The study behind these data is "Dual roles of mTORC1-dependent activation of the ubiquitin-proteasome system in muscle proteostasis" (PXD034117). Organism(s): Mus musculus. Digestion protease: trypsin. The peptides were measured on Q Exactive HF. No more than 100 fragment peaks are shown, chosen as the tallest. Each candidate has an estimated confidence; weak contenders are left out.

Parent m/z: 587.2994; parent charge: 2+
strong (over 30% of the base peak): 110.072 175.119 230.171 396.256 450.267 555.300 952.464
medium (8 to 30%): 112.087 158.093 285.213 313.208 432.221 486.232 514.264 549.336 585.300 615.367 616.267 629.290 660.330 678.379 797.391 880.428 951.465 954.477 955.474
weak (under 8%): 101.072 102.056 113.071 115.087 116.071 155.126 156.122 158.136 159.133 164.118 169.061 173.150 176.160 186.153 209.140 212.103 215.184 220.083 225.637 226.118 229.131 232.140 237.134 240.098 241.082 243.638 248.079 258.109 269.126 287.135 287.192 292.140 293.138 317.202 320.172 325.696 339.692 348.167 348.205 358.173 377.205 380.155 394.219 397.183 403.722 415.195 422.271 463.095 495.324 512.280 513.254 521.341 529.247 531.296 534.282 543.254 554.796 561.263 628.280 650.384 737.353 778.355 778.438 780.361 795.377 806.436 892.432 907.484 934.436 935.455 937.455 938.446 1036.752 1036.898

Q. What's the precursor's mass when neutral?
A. Neutral mass = 2 × (m/z − 1.00728) = 1172.584 Da.

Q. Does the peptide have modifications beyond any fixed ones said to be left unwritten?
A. Yes, as follows: a TMT 6/10/11-plex tag on the N-terminus and oxidation on M1.

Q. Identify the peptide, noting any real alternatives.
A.
#1 [+229.1629]-M[+15.9949]HVEQER: confident, 99%

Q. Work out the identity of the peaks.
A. 175.119: y1, 432.221: y3, 561.263: y4, 660.330: y5, 797.391: y6, 377.205: b1, 514.264: b2, 158.093: y1-NH3, 287.135: y2-NH3, 415.195: y3-NH3, 543.254: y4-H2O, 780.361: y6-NH3, 450.267: b2-CH4SO, 549.336: b3-CH4SO, 678.379: b4-CH4SO, 806.436: b5-CH4SO, 555.300: parent-CH4SO^2+, 101.072: Imm-Q, 102.056: Imm-E, 110.072: Imm-H, 112.087: Imm-R-NH3, 230.171: intact tag

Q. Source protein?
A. Scaffold attachment factor B1 (Safb, D3YXK2), residues 695 to 701.

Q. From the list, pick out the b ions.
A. b1 and b2.

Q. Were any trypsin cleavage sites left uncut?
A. Missed sites: 0.

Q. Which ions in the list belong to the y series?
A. y1, y3, y4, y5 and y6.